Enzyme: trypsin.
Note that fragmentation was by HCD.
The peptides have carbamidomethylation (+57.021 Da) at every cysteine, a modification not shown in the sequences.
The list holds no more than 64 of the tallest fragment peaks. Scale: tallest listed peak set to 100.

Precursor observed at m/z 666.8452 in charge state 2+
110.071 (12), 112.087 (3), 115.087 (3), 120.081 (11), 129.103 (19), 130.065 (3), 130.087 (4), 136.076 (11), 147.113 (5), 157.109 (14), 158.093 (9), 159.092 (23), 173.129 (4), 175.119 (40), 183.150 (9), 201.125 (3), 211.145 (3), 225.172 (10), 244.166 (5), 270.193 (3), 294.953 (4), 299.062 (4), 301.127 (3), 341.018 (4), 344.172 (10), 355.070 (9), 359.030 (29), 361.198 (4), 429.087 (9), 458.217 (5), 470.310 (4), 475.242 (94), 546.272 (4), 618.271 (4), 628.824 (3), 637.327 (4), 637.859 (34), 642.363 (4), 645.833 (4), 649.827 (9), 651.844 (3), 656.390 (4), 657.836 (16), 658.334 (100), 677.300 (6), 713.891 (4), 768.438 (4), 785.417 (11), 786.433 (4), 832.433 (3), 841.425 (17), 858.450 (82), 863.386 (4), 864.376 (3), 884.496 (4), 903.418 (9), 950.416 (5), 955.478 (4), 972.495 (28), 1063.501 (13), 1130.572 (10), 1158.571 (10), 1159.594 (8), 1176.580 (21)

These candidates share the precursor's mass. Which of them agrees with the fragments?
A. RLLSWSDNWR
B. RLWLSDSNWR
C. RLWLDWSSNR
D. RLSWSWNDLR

The answer is A. Ion matches (b and y): 14 for A, 11 for B, 5 for C and 5 for D.

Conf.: very strong
Annotated peaks: imm R-NH3 = 112.09; y1-H2O = 157.11; y1-NH3 = 158.09; imm W = 159.09; int(LS-CO) = 173.13; y1 = 175.12; int(LS) = 201.13; b2 = 270.19; y2-NH3 = 344.17; y2 = 361.20; y3-NH3 = 458.22; b4 = 470.31; y3 = 475.24; b5 = 656.39; precursor-H2O^2 = 657.84; precursor-NH3^2 = 658.33; y5 = 677.30; b7-NH3 = 841.43; b7 = 858.45; y6 = 863.39; y7 = 950.42; b8 = 972.50; y8 = 1063.50; a9 = 1130.57; b9 = 1158.57; y9 = 1176.58